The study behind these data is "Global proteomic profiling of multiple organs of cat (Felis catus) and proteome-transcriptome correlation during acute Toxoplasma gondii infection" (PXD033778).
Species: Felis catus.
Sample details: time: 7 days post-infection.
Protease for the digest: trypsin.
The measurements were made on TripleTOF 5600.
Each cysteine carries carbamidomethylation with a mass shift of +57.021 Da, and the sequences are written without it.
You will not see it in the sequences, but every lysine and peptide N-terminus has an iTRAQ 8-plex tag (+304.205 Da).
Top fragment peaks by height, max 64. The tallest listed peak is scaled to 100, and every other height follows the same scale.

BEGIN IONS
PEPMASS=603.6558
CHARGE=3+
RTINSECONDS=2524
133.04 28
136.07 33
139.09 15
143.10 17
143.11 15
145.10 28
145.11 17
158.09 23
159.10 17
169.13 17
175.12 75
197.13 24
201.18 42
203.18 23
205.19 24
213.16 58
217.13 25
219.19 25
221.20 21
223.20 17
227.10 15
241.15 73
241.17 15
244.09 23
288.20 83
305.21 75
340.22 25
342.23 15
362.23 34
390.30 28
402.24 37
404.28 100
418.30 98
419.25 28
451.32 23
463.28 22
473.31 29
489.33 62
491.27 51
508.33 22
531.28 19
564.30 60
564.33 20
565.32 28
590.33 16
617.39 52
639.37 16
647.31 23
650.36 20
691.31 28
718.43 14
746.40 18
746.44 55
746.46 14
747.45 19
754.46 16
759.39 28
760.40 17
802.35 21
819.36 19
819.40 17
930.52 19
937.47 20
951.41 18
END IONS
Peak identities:
m/z 175.12: y1
m/z 288.20: y2
m/z 531.28: y5
m/z 691.31: y6
m/z 418.30: b1
m/z 489.33: b2
m/z 617.39: b3
m/z 746.44: b4
m/z 158.09: y1-NH3
m/z 802.35: y7-NH3
m/z 390.30: a1
m/z 244.09: internal-GAD
m/z 133.04: immonium C(cam)
m/z 305.21: tag ion
Call: LAQELMQCGADLR
Reliability: 90%
Close rivals: nothing close
Mods: only the fixed ones | Molecular formula: C68[13C]7H129N22[15N]O24S2 | Share of listed intensity explained: 34% | Protein match: Uridine phosphorylase 1 (UPP1, A0ABI7XSI2) | Protein positions: 225-237 | Taxon: Felis catus | Observed mass: 1807.946 Da | Residues whose order the peaks leave open: L5-Q7, G9-D11